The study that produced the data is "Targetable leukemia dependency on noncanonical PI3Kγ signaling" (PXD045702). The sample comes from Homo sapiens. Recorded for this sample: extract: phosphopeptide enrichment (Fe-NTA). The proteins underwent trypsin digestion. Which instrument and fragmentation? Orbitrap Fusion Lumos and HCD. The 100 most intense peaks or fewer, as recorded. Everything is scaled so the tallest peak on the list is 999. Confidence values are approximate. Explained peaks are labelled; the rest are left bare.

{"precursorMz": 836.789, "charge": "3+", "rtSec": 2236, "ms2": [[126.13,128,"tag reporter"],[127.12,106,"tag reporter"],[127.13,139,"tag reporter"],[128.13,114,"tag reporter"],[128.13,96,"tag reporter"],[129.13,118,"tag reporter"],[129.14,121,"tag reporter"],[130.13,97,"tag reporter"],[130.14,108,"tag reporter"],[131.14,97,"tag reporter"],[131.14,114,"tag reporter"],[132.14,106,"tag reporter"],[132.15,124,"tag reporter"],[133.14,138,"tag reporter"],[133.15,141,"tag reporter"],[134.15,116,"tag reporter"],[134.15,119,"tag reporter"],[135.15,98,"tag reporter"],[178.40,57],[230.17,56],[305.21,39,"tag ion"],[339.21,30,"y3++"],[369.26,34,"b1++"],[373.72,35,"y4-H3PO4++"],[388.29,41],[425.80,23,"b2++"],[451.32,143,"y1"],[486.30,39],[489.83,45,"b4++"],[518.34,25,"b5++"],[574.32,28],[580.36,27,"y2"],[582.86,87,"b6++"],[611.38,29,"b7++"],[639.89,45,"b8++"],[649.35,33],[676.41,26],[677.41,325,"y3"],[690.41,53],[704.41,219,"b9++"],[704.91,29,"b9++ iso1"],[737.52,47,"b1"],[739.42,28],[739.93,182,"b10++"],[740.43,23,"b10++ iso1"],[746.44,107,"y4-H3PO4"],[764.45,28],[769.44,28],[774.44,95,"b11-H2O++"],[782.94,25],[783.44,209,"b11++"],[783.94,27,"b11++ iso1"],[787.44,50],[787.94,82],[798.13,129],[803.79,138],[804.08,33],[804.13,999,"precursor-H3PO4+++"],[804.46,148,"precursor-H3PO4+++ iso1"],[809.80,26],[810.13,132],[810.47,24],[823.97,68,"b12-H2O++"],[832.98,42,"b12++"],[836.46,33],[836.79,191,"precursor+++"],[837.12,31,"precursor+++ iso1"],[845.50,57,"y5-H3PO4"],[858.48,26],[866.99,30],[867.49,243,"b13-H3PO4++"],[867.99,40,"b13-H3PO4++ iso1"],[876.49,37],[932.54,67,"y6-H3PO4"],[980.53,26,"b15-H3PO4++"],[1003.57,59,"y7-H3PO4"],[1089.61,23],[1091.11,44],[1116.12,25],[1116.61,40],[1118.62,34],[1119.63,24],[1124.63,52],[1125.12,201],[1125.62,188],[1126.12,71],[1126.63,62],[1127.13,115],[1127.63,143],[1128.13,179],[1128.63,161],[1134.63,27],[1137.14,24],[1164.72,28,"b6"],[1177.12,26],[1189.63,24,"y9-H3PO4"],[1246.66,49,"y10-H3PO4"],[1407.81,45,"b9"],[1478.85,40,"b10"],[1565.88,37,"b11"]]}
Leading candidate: (+304.21)-K(+304.21)LGAGEGGEASVS(+79.97)PEK(+304.21), almost certain, 99%
Mods: a TMTpro tag on the N-terminus, a TMTpro tag on K1, phosphorylation on S13 and a TMTpro tag on K16
Molecular formula: C87[13C]21H182N21[15N]6O37P
Monoisotopic mass: 2507.3454 Da
Explained intensity: 70%
Backbone bonds with an ion: 14 of 15
Protein match: Treacle protein (TCOF1, Q13428)
Position in protein: 1366-1381
Neutral mass: 2507.345 Da
Order not fixed by the main ion series: G3-A4